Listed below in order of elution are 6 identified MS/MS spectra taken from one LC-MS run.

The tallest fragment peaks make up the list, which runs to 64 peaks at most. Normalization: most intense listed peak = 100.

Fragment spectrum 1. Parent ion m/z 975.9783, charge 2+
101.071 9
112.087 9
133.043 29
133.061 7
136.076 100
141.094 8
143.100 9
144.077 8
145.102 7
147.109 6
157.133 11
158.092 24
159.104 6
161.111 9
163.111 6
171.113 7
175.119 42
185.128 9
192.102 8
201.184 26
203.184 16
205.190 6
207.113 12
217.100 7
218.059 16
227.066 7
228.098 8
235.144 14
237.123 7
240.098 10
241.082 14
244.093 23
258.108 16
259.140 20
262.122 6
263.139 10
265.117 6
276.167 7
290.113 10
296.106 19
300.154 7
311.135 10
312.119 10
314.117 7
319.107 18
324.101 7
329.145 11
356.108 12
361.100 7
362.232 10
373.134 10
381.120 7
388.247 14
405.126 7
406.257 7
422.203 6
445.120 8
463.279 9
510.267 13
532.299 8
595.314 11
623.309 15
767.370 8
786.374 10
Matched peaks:
imm. Q: 101.071
imm. R-NH3: 112.087
imm. C(cam): 133.043
imm. Y: 136.076
y1-NH3: 158.092
y1: 175.119
y2-NH3: 259.140
y2: 276.167
int(ALD): 300.154
int(QEA-H2O): 311.135
int(QEA): 329.145
int(DQE): 373.134
int(GC(cam)Y): 381.120
b1: 406.257
y3-NH3: 422.203
b2: 463.279
y4: 510.267
a3: 595.314
b3: 623.309
y6: 767.370
b4: 786.374
Suggested sequence: (itraq8)-TGC(cam)YVALDQEAYTR
Match confidence: 99%
Mods: an iTRAQ 8-plex tag on the N-terminus and carbamidomethylation on C3
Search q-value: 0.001
Neutral mass: 1949.942 Da
Residues the ladder does not order: V5-D8, Q9-E10, A11-Y12

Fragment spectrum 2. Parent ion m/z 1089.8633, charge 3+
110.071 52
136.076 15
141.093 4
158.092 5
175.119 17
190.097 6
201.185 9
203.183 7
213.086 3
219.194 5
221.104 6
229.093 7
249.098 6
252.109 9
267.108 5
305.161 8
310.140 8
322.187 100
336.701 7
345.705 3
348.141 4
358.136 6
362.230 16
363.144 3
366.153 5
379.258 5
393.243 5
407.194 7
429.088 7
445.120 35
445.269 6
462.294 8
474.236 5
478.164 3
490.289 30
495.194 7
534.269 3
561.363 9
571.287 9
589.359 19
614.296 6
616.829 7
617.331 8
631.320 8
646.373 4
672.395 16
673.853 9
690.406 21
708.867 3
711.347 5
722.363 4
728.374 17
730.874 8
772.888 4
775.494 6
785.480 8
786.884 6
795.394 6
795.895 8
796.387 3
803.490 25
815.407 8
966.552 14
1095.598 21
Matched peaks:
imm. H: 110.071
imm. Y: 136.076
y1-NH3: 158.092
y1: 175.119
int(PD): 213.086
int(NN): 229.093
int(EH-H2O): 249.098
int(HN): 252.109
int(EH): 267.108
y2-NH3: 305.161
int(PPD): 310.140
y2: 322.187
int(NNE): 358.136
b1: 362.230
int(HNN): 366.153
int(PPPD): 407.194
a2: 462.294
b2: 490.289
int(EHNN): 495.194
y4: 534.269
a3: 561.363
b3: 589.359
y5-NH3: 614.296
b8(2+): 616.829
b8(2+) M+1: 617.331
y5: 631.320
b4-H2O: 672.395
b9(2+): 673.853
b4: 690.406
y6-NH3: 711.347
b10-NH3(2+): 722.363
y6: 728.374
b10(2+): 730.874
a5: 775.494
b5-H2O: 785.480
b11-NH3(2+): 786.884
b11(2+): 795.394
b11(2+) M+1: 795.895
b11(2+) M+2: 796.387
b5: 803.490
y7: 815.407
b6: 966.552
b7: 1095.598
Suggested sequence: (itraq8)-GQVTLYEHNNELVTGNSYESPPPDFR
Match confidence: 99%
Mods: an iTRAQ 8-plex tag on the N-terminus
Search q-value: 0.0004
Neutral mass: 3266.568 Da
Residues the ladder does not order: L12-E19, P23-D24

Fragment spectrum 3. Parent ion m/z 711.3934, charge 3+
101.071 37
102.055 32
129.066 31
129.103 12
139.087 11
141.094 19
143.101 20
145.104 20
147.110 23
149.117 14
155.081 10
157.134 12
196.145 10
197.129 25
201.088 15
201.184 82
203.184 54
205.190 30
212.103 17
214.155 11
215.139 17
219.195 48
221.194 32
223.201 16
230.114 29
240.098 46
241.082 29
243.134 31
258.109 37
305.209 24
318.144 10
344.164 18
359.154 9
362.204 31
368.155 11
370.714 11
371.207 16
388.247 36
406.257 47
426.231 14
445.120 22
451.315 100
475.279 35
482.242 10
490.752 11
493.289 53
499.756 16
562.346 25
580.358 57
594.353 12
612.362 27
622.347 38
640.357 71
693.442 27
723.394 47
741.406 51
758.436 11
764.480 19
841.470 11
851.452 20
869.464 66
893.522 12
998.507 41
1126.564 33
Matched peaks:
imm. Q: 101.071
imm. E: 102.055
int(EA): 201.088
int(TQ-H2O): 212.103
int(IE-CO): 215.139
int(TQ): 230.114
int(QE-H2O): 240.098
int(IE): 243.134
int(QE): 258.109
whole tag: 305.209
int(TQE): 359.154
b1: 406.257
y1: 451.315
b2-H2O: 475.279
b2: 493.289
y2-H2O: 562.346
y2: 580.358
a3: 612.362
b3-H2O: 622.347
b3: 640.357
y3: 693.442
b4-H2O: 723.394
b4: 741.406
y4: 764.480
a5: 841.470
b5-H2O: 851.452
b5: 869.464
y5: 893.522
b6: 998.507
b7: 1126.564
Suggested sequence: (itraq8)-TSFTQEQIEALEK(itraq8)
Match confidence: 99%
Mods: an iTRAQ 8-plex tag on the N-terminus and an iTRAQ 8-plex tag on K13
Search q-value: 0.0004
Neutral mass: 2131.158 Da
Residues the ladder does not order: none

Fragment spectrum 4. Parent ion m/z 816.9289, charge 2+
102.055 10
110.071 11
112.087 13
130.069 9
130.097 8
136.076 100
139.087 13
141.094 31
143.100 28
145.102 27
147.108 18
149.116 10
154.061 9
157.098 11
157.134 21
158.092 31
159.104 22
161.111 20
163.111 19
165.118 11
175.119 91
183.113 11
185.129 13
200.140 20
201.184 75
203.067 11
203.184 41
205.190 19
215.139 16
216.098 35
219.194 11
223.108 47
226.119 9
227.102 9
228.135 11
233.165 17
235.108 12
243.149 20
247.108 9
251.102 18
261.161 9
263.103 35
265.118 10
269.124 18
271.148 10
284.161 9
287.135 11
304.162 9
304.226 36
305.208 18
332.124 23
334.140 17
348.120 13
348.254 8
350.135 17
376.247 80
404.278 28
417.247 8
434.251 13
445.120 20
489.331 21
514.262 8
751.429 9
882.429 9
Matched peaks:
imm. E: 102.055
imm. R-NH3: 112.087
imm. Y: 136.076
y1-NH3: 158.092
y1: 175.119
y2-NH3: 287.135
y2: 304.162
whole tag: 305.208
int(FDS-H2O): 332.124
a1: 348.254
int(FDS): 350.135
b1: 376.247
y3: 417.247
b2: 489.331
y4-NH3: 514.262
b4: 751.429
y7: 882.429
Suggested sequence: (itraq8)-ALFDSYTNLER
Match confidence: 99%
Mods: an iTRAQ 8-plex tag on the N-terminus
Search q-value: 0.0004
Neutral mass: 1631.843 Da
Residues the ladder does not order: F3-D4, S5-N8

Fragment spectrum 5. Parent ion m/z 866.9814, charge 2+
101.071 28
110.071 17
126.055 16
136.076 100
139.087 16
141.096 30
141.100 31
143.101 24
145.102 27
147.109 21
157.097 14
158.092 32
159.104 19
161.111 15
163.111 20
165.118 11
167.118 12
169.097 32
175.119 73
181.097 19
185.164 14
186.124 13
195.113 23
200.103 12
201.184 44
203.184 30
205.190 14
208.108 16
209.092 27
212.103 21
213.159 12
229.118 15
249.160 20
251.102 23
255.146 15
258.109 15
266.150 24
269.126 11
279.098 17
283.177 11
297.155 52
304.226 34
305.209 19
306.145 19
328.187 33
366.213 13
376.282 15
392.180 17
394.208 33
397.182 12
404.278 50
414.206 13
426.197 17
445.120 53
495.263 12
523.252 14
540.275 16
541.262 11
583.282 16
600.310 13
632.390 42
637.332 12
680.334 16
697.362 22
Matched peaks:
imm. Q: 101.071
imm. Y: 136.076
y1-NH3: 158.092
y1: 175.119
int(PPA): 266.150
int(PAQ): 297.155
whole tag: 305.209
a1: 376.282
int(LDY): 392.180
int(QPPA): 394.208
b1: 404.278
y3-H2O: 414.206
int(PAQE): 426.197
int(PPAQE): 523.252
y5-NH3: 583.282
y5: 600.310
b3: 632.390
y6-NH3: 680.334
y6: 697.362
Suggested sequence: (itraq8)-VLDYIQPPAQER
Match confidence: 90%
Mods: an iTRAQ 8-plex tag on the N-terminus
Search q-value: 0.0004
Neutral mass: 1731.948 Da
Residues the ladder does not order: L2-D3, Y4-Q6, P8-E11

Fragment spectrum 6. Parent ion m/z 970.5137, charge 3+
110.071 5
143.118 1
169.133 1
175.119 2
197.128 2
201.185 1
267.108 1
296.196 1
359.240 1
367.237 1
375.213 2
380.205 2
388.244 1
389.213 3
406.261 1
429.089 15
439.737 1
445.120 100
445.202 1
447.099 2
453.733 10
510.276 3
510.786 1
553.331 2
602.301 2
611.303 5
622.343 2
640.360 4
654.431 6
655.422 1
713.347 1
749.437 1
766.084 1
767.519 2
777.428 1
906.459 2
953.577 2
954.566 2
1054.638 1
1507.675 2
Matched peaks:
imm. H: 110.071
y1: 175.119
int(PVV): 296.196
y3: 359.240
int(PVVA): 367.237
b4-H2O(2+): 380.205
b4(2+): 389.213
b1: 406.261
b5(2+): 453.733
b6(2+): 510.276
b6(2+) M+1: 510.786
b2: 553.331
b8-H2O(2+): 602.301
b8(2+): 611.303
b3-H2O: 622.343
b3: 640.360
y6: 654.431
b10(2+): 713.347
y7: 767.519
b4: 777.428
b5: 906.459
y9: 953.577
y9 M+1: 954.566
y10: 1054.638
Suggested sequence: (itraq8)-TFSHELSDFGLESTTGEIPVVAIR
Match confidence: 99%
Mods: an iTRAQ 8-plex tag on the N-terminus
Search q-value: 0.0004
Neutral mass: 2908.519 Da
Residues the ladder does not order: S7-D8, F9-G10, L11-T14, G16-E17, P19-V21, A22-I23

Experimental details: The sample was sourced from Rattus rattus. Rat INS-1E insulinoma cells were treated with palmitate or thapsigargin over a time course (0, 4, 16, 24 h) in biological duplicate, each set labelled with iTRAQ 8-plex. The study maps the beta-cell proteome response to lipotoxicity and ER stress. Enzyme: trypsin. Spectra were recorded on LTQ Orbitrap Velos using HCD fragmentation.